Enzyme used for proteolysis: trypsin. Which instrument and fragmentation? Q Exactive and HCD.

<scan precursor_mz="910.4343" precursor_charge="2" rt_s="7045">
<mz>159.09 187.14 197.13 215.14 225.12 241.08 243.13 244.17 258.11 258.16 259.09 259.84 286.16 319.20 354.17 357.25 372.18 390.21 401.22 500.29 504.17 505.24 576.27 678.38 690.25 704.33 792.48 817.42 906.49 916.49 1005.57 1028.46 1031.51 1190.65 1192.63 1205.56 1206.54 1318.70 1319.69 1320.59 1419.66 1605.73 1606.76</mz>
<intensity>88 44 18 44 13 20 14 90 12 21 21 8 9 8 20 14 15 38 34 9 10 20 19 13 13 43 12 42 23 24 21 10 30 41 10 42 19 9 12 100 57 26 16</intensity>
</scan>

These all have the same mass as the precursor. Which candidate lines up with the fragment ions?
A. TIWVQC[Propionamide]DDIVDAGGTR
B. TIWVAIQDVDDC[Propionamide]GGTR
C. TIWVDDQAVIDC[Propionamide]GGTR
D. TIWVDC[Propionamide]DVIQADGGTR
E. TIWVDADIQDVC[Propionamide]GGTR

Which one? D, TIWVDC[Propionamide]DVIQADGGTR. The counts of b and y ions that match are 8 for A, 7 for B, 8 for C, 14 for D and 8 for E.

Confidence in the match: good, 85%
Other possibilities: TLWVDC[Propionamide]DVLQADGGTR [speculative, 5%]
Peak labels (first sequence): {"y4": 390.21, "y5": 505.24, "y6": 576.27, "y7": 704.33, "y8": 817.42, "y9": 916.49, "y10": 1031.51, "y11": 1205.56, "y12": 1320.59, "y13": 1419.66, "y14": 1605.73, "b2": 215.14, "b3": 401.22, "b4": 500.29, "b2-H2O": 197.13, "a2": 187.14, "internal WV-CO": 258.16, "internal WV": 286.16, "internal VDC[Propionamide]D": 504.17, "W immonium": 159.09}